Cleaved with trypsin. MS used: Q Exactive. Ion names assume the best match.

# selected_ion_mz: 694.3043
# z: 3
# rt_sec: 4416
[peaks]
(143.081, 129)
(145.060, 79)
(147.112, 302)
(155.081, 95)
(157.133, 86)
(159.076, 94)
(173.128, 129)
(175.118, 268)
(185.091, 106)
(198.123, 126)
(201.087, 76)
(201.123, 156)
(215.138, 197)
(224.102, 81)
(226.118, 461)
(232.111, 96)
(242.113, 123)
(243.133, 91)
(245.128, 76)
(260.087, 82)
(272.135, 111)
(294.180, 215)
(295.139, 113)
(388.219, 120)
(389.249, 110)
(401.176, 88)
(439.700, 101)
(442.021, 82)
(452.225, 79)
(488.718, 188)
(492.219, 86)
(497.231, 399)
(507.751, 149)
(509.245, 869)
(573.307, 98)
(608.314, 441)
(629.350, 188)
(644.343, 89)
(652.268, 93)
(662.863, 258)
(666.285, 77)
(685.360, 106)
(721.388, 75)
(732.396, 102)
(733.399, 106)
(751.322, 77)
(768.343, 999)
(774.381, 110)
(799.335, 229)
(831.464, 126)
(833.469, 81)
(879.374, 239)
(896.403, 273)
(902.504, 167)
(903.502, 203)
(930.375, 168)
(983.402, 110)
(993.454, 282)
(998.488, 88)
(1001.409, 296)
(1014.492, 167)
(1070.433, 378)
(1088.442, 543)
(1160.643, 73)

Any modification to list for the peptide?
Yes; carbamidomethylation on C14.

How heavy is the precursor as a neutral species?
(m/z − 1.00728) × 3 = 2079.891 Da.

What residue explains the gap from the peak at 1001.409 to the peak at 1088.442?
The interval measures 87.033 and matches serine (S), residue mass 87.032.

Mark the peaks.
175.118 = y(1); 452.225 = y(3); 509.245 = y(4); 608.314 = y(5); 768.343 = y(6); 896.403 = y(7); 993.454 = y(8); 497.231 = y(8) 2+; 145.060 = b(2); 260.087 = b(3); 652.268 = b(7); 799.335 = b(8); 930.375 = b(9); 1001.409 = b(10); 1088.442 = b(11); 272.135 = y(2)-NH3; 492.219 = y(4)-NH3; 751.322 = y(6)-NH3; 879.374 = y(7)-NH3; 488.718 = y(8)-NH3 2+; 983.402 = b(10)-H2O; 1070.433 = b(11)-H2O; 155.081 = int(GP); 159.076 = int(TG); 185.091 = int(SP); 198.123 = int(PQ-CO); 226.118 = int(PQ)

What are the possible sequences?
SGDTGPHFMASPQC[+57.0215]VGYNR
ID confidence: 99%
Other contenders: n/a